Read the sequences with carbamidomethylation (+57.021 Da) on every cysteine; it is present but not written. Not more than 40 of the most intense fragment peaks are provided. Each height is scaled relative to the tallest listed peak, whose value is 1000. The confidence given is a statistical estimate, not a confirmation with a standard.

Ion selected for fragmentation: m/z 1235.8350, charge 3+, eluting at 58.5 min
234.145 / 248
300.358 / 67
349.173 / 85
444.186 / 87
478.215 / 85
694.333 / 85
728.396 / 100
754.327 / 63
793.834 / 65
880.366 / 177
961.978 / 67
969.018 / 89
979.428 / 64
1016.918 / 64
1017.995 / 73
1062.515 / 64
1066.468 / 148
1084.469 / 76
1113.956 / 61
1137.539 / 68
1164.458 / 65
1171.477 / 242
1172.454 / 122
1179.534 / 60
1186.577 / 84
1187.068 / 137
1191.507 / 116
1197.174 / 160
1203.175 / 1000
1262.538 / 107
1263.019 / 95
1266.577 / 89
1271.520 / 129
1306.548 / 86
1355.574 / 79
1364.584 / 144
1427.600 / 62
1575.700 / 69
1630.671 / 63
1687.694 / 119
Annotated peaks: 234.145 y2+; 349.173 y3+; 444.186 b4+; 478.215 y4+; 694.333 b6+; 754.327 y6+; 793.834 b14++; 880.366 y8-H3PO4+; 979.428 y9-H3PO4+; 1016.918 b18++; 1066.468 y10-H3PO4+; 1084.469 b9+; 1113.956 b20++; 1164.458 y10+; 1171.477 b10+; 1179.534 y11-H3PO4+; 1203.175 parent-H3PO4+++; 1262.538 b23-H2O++; 1263.019 b23-NH3++; 1266.577 y12-H3PO4+; 1271.520 b23++; 1306.548 b24-NH3++; 1355.574 b25-H2O++; 1364.584 y12+; 1427.600 b27-H3PO4++; 1575.700 y15-H3PO4+; 1687.694 b31-H3PO4++
Top hit: GDRDLHCTESQSEASTEEGHDSLSVGS(ph)FEEDSK (90%); GDRDLHCTESQSEASTEEGHDSLS(ph)VGSFEEDSK (5%)
Modified residues: phosphorylation on S27; Chemical formula: C144H222N43O68PS; Precursor mass error: +3.7 ppm; Matched intensity: 75%; Bonds covered: 13 of 32; Organism: Homo sapiens; Precursor neutral mass: 3704.483 Da; Stretches of unproven order: G1-D4, L5-H6, C7-E9, Q11-A14, S15-E18, G19-H20, S22-L23, S24-S27, F28-E29, S32-K33

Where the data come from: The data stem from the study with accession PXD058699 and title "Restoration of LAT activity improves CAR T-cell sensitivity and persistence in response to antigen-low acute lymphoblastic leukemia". Material from Homo sapiens was analysed. Sample conditions: strain: Jurkat (CD22BBz CAR clone) co-incubated with NALM6; material: cells; time: 15 min co-incubation; extract: phosphopeptides (TiO2 and Fe-NTA enrichment); fraction: high pH fraction 11. Protease used: trypsin. Instrument: Q Exactive HF-X (fragmentation by HCD).